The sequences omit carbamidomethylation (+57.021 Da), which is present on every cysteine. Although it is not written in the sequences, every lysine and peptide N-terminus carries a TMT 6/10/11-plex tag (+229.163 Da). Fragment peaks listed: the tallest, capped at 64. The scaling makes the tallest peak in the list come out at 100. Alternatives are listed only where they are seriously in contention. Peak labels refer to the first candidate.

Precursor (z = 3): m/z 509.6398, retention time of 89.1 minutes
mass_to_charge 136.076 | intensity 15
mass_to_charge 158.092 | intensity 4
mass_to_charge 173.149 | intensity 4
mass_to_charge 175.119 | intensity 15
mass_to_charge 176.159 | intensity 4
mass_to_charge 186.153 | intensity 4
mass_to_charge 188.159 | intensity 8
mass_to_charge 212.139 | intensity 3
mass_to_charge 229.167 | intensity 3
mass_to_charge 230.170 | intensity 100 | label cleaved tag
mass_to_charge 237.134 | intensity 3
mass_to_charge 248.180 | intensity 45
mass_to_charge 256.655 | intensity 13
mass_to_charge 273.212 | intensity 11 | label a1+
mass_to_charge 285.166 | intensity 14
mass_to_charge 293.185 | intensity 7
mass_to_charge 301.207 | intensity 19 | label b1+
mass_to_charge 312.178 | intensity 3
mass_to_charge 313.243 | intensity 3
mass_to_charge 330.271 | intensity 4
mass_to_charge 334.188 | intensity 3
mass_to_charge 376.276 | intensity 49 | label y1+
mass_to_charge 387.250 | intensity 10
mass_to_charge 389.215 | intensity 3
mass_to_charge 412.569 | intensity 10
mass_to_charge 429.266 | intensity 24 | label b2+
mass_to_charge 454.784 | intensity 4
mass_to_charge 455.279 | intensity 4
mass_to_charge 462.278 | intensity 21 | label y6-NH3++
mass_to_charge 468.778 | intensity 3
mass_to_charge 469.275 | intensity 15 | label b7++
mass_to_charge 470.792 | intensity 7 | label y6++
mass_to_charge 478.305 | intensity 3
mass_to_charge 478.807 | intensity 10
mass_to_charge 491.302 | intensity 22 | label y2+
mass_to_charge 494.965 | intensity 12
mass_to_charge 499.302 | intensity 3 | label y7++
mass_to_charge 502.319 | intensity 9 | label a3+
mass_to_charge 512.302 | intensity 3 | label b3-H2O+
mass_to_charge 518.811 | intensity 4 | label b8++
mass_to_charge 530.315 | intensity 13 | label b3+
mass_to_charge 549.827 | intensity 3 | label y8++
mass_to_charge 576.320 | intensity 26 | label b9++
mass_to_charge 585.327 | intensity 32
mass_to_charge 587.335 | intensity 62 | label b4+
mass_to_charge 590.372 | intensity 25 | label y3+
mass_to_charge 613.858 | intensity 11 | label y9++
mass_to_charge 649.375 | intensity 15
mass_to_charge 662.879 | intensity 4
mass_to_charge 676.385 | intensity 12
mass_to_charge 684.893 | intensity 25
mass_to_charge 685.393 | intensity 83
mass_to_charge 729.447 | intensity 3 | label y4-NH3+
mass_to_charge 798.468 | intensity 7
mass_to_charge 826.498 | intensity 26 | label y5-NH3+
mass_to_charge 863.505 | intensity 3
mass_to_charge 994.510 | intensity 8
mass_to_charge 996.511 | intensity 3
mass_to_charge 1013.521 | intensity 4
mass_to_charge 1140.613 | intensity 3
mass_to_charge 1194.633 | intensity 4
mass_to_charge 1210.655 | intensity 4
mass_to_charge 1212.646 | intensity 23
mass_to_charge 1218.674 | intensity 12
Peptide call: AQTGPPRVDK
Match confidence: 99%
Calculated mass: 1525.8982 Da; Mass error: -0.4 ppm; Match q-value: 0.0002; Protein match: 5-oxoprolinase (OPLAH, O14841); Residues: 652-661; Species: Homo sapiens; Observed mass: 1525.898 Da; Residues the ladder does not order: P5-R7

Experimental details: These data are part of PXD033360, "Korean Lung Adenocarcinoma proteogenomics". Sampled organism(s): Homo sapiens. Sample details: material: lung tissue; clinical group: never-smoker lung adenocarcinoma without EGFR or ALK alteration; extract: tryptic peptides, high-pH reversed-phase fraction, global proteome; fraction: 19. Proteolytic enzyme: trypsin. MS2 spectra: HCD, acquired on Q Exactive.